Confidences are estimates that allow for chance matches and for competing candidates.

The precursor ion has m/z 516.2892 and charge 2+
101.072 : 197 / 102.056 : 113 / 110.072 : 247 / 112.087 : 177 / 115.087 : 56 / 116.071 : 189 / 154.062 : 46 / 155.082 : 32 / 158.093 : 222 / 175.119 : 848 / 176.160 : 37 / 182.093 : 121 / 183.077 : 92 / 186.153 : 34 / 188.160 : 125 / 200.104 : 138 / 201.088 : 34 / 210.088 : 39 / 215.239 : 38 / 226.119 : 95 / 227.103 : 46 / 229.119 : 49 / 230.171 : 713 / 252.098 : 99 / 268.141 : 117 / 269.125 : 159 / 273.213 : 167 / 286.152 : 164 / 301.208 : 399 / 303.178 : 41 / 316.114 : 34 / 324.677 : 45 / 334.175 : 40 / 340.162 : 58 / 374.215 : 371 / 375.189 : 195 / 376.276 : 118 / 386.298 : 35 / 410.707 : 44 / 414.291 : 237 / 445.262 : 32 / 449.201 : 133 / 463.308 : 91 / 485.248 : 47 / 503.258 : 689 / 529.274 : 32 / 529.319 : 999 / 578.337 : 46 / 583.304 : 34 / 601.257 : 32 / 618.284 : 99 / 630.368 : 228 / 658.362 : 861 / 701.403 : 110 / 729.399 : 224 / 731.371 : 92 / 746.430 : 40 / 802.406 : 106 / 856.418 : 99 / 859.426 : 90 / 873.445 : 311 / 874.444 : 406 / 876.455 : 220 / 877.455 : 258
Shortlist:
1. (tmt)-ALDEAQR - firm, 99%
Modified residues: a TMT 6/10/11-plex tag on the N-terminus; Chemical formula: C40[13C]4H75N12[15N]O15; Monoisotopic mass: 1030.5610 Da; Error: +2.7 ppm; Explained intensity: 66%; Bonds covered: 6 of 6; Species: Mus musculus
Ions assigned:
175.119	y1
303.178	y2
374.215	y3
503.258	y4
618.284	y5
731.371	y6
301.208	b1
414.291	b2
529.319	b3
658.362	b4
729.399	b5
158.093	y1-NH3
286.152	y2-NH3
485.248	y4-H2O
601.257	y5-NH3
273.213	a1
386.298	a2
630.368	a4
701.403	a5
183.077	internal-EA-H2O
200.104	internal-AQ
201.088	internal-EA
229.119	internal-LD
316.114	internal-DEA
101.072	Imm-Q
102.056	Imm-E
112.087	Imm-R-NH3
230.171	whole tag

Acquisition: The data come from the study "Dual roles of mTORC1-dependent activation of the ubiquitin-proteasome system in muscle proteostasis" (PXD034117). The sample was obtained from Mus musculus. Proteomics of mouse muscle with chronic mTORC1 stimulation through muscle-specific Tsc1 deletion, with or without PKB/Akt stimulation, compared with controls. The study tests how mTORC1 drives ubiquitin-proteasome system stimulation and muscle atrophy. Sample conditions: material: skeletal muscle. Protein cleavage by trypsin. Instrument: Q Exactive HF.